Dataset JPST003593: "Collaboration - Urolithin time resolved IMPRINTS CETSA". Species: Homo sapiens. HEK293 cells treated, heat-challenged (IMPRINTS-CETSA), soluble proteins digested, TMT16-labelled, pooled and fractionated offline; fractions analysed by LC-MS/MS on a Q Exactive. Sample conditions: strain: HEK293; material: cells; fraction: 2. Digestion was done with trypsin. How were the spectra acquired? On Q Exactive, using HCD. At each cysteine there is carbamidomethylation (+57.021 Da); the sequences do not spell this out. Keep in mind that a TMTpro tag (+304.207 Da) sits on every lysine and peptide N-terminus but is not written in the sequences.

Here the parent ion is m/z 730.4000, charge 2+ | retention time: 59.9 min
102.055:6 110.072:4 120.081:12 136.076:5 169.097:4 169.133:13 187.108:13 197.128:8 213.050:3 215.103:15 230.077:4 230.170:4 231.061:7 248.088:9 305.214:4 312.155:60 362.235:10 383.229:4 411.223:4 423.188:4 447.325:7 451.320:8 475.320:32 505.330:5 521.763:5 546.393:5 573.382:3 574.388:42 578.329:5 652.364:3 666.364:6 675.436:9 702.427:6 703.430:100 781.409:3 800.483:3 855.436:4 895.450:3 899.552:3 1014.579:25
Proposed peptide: GLVEPVDVVDN [0.99]
Modified residues: only the fixed ones
Calculated monoisotopic mass: 1458.7891 Da
Intensity explained: 81%
Backbone bonds with an ion: 8 of 10
Protein match: Filamin-A (FLNA, P21333)
Protein positions: 1492-1502
Measured neutral mass: 1458.785 Da
Fragment matches: 102.055: immonium E, 169.133: int. PV-CO, 187.108: int. VD-CO, 197.128: int. PV, 215.103: int. VD, 230.077: y2-H2O, 231.061: y2-NH3, 248.088: y2, 305.214: tag ion, 312.155: int. PVD, 362.235: b1, 411.223: int. PVDV, 447.325: a2, 475.320: b2, 546.393: a3, 574.388: b3, 675.436: a4, 703.430: b4, 800.483: b5, 899.552: b6, 1014.579: b7